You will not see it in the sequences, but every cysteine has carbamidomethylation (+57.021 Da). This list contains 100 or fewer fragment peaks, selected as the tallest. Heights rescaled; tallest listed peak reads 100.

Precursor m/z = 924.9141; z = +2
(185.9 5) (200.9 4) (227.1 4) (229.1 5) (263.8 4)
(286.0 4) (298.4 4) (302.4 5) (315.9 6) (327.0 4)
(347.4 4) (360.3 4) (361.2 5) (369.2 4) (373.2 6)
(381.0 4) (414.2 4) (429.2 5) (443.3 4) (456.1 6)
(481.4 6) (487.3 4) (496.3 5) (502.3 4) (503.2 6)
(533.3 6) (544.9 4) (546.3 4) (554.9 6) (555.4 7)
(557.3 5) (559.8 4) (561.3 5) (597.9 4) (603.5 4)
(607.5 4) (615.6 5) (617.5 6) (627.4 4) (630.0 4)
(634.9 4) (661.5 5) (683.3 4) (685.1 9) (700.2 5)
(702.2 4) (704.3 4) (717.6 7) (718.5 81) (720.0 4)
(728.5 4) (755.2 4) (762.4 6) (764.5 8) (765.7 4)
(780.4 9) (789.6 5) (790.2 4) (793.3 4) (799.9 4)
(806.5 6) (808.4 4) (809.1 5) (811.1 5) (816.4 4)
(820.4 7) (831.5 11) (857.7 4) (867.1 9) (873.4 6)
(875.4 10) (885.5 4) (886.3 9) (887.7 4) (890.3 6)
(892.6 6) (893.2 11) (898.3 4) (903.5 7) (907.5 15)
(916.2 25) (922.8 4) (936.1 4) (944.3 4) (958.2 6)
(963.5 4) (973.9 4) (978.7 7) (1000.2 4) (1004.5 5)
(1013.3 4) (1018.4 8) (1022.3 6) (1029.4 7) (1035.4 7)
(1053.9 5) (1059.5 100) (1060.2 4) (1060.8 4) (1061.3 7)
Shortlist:
#1 SGLDEAGCPMLPQGSSSR (probable, 90%)
Modified residues: only the fixed ones
Monoisotopic mass: 1847.8142 Da
Share of listed intensity explained: 33%
Bond coverage: 5 of 17
Protein: Pericentrin (Pcnt, P48725)
Protein's organism: Mus musculus
Residues whose order the peaks leave open: S1-D4, A6-C8, P9-M10, P12-R18
Peak labels:
373.2	b4
502.3	b5
718.5	y7
831.5	y8
916.2	precursor-H2O 2+
1018.4	b10
1059.5	y10

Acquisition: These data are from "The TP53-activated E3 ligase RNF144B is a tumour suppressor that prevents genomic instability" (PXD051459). The specimen is from Mus musculus. Proteins were proteolysed with trypsin. Acquisition: HCD on Orbitrap Eclipse. The fragment scans are low resolution (about ±0.5 m/z).